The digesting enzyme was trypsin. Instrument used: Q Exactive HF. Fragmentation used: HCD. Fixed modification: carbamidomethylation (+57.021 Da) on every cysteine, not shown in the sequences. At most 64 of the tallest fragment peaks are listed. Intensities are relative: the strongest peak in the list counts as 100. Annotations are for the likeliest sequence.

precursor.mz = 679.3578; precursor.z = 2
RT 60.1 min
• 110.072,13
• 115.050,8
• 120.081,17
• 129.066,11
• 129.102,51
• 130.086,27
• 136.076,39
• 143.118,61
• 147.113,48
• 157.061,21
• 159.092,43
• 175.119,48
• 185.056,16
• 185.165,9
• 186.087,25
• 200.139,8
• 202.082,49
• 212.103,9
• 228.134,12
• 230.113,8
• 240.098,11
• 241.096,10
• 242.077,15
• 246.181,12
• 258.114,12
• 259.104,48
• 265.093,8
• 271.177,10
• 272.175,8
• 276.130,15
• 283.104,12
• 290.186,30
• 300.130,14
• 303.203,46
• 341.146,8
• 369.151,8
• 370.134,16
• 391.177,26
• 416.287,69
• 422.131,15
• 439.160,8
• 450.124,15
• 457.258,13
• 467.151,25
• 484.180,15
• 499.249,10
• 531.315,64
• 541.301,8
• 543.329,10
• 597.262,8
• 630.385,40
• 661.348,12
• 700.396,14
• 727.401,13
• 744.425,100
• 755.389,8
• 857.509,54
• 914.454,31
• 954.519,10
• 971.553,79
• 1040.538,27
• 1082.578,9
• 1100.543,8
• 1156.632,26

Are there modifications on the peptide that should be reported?
Modifications to report: none.

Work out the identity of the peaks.
744.425	y7
971.553	y9
416.287	y4
531.315	y5
857.509	y8
129.102	y1-H2O
202.082	b2
147.113	y1
259.104	b3
303.203	y3
630.385	y6
130.086	y1-NH3
1156.632	y11
186.087	GQ internal
370.134	b4-NH3
185.056	b2-NH3
242.077	b3-NH3
484.180	b5-NH3
300.130	NGQ internal
727.401	y7-NH3
228.134	NL internal
246.181	y2
954.519	y9-NH3
241.096	b3-H2O
1082.578	y10-NH3
541.301	y10-H2O²⁺
369.151	b4-H2O
200.139	NL-CO internal
597.262	b6-NH3

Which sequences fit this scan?
SNGQNLNVDLGVK [99%]

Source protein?
Apolipophorin (GEV33_014302, A0A8J6LD42), residues 1603 to 1615.

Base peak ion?
You are looking at y7 at m/z 744.425, which corresponds to the last 7 residues (NVDLGVK), charge 1+.